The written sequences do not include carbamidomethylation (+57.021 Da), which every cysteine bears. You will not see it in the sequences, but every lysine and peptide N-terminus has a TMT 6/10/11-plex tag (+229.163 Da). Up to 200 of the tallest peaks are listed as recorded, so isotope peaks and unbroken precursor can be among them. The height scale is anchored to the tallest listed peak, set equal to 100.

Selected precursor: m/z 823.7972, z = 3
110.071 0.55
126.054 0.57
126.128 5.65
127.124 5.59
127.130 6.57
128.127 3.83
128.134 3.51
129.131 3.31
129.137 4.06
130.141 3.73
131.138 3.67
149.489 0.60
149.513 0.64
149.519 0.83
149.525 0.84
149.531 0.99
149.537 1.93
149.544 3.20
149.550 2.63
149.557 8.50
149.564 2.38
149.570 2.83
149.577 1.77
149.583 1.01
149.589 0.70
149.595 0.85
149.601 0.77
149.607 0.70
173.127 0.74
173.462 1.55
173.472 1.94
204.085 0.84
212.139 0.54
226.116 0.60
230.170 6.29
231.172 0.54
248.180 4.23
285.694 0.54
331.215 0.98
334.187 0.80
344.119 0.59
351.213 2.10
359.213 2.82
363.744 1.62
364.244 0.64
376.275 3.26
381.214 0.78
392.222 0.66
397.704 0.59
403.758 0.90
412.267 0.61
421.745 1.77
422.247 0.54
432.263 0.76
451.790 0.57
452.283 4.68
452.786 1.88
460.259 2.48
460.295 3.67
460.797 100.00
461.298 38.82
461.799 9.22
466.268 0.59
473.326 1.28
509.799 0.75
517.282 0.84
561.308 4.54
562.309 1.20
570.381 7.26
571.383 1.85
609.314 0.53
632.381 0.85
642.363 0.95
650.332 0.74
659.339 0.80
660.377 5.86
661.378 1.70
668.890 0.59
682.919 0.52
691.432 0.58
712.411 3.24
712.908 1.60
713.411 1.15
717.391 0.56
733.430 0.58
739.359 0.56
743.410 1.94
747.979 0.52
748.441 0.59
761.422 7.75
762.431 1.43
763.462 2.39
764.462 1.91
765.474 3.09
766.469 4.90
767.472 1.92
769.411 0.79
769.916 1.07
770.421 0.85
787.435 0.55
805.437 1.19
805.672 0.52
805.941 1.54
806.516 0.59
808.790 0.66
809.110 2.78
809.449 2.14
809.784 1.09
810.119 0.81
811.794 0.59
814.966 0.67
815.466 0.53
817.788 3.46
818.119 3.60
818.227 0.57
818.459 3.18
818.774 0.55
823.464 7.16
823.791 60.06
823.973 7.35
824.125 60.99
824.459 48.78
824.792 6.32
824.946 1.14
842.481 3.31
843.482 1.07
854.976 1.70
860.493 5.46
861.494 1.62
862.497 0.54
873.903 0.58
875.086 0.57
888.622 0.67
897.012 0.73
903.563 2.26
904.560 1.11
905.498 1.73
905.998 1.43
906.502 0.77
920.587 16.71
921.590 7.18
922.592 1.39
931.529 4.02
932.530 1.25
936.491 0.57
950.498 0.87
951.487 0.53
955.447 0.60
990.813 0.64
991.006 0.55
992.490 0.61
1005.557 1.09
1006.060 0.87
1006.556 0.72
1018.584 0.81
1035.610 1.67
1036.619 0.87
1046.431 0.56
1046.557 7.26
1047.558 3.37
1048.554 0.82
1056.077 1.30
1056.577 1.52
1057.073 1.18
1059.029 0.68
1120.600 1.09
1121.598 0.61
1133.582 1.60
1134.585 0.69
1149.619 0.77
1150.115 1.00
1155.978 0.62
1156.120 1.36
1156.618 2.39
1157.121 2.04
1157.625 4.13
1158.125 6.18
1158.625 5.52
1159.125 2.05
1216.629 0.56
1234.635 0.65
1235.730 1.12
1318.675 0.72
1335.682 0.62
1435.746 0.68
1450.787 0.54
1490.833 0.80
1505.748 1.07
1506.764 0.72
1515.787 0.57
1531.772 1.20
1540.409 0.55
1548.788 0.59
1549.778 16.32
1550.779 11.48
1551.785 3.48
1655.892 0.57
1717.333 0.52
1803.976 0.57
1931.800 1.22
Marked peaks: 376.275 -> y1; 473.326 -> y2; 570.381 -> y3; 285.694 -> y3²⁺; 363.744 -> y4²⁺; 412.267 -> y5²⁺; 920.587 -> y6; 460.797 -> y6²⁺; 1035.610 -> y7; 1235.730 -> y9; 668.890 -> y10²⁺; 712.411 -> y11²⁺; 769.916 -> y12²⁺; 805.437 -> y13²⁺; 854.976 -> y14²⁺; 905.498 -> y15²⁺; 1005.557 -> y17²⁺; 1056.077 -> y18²⁺; 359.213 -> b1; 460.259 -> b2; 561.308 -> b3; 660.377 -> b4; 761.422 -> b5; 860.493 -> b6; 931.529 -> b7; 1046.557 -> b8; 1133.582 -> b9; 1234.635 -> b10; 1335.682 -> b11; 1549.778 -> b13; 950.498 -> b16²⁺; 403.758 -> y5-NH3²⁺; 903.563 -> y6-NH3; 452.283 -> y6-NH3²⁺; 1018.584 -> y7-NH3; 509.799 -> y7-NH3²⁺; 642.363 -> b4-H2O; 743.410 -> b5-H2O; 842.481 -> b6-H2O; 1216.629 -> b10-H2O; 1531.772 -> b13-H2O; 331.215 -> a1; 432.263 -> a2; 632.381 -> a4; 733.430 -> a5; 817.788 -> p-H2O³⁺; 823.791 -> p³⁺; 351.213 -> int PPR; 230.170 -> whole tag; 126.128 -> tag reporter; 127.124 -> tag reporter; 127.130 -> tag reporter; 128.127 -> tag reporter; 128.134 -> tag reporter; 129.131 -> tag reporter; 129.137 -> tag reporter; 130.141 -> tag reporter; 131.138 -> tag reporter; 231.172 -> whole tag isotope; 364.244 -> y4²⁺ isotope; 452.786 -> y6-NH3²⁺ isotope; 461.298 -> y6²⁺ isotope; 461.799 -> y6²⁺ 2nd isotope; 562.309 -> b3 isotope; 571.383 -> y3 isotope; 661.378 -> b4 isotope; 712.908 -> y11²⁺ isotope; 713.411 -> y11²⁺ 2nd isotope; 762.431 -> b5 isotope; 770.421 -> y12²⁺ isotope; 805.941 -> y13²⁺ isotope; 818.119 -> p-H2O³⁺ isotope; 818.459 -> p-H2O³⁺ 2nd isotope; 824.125 -> p³⁺ isotope; 824.459 -> p³⁺ 2nd isotope; 824.792 -> p³⁺ 3rd isotope; 843.482 -> b6-H2O isotope; 861.494 -> b6 isotope; 862.497 -> b6 2nd isotope; 904.560 -> y6-NH3 isotope; 905.998 -> y15²⁺ isotope; 906.502 -> y15²⁺ 2nd isotope; 921.590 -> y6 isotope; 922.592 -> y6 2nd isotope; 932.530 -> b7 isotope; 1006.060 -> y17²⁺ isotope; 1006.556 -> y17²⁺ 2nd isotope; 1036.619 -> y7 isotope; 1047.558 -> b8 isotope; 1048.554 -> b8 2nd isotope; 1056.577 -> y18²⁺ isotope; 1057.073 -> y18²⁺ 2nd isotope; 1134.585 -> b9 isotope; 1550.779 -> b13 isotope; 1551.785 -> b13 2nd isotope
Top hit: ETTVTVADSTTVDPPRPPK
Confidence: 90%
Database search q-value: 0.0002; Source protein: Putative woronin body protein (CTHT_0014000, G0S1L2); Taxon: Chaetomium thermophilum

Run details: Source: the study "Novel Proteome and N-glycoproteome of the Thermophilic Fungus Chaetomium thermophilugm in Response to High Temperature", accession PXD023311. Species: Thermochaetoides thermophila. The study asks how the thermophilic fungus Chaetomium thermophilum adapts to high temperature. Mycelia grown for 3 days at the minimum, optimum and maximum growth temperatures (30, 50 and 55 °C) were compared by TMT-labelled quantitative proteomics and HILIC-enriched N-glycoproteomics. The sample: strain: CGMCC 3.17990; material: mycelium; medium: CCM medium; time: 3 days growth; temperature: 30, 50 and 55 °C mixed in one TMT set; fraction: 15. Digest: trypsin. Acquired on Q Exactive Plus with HCD.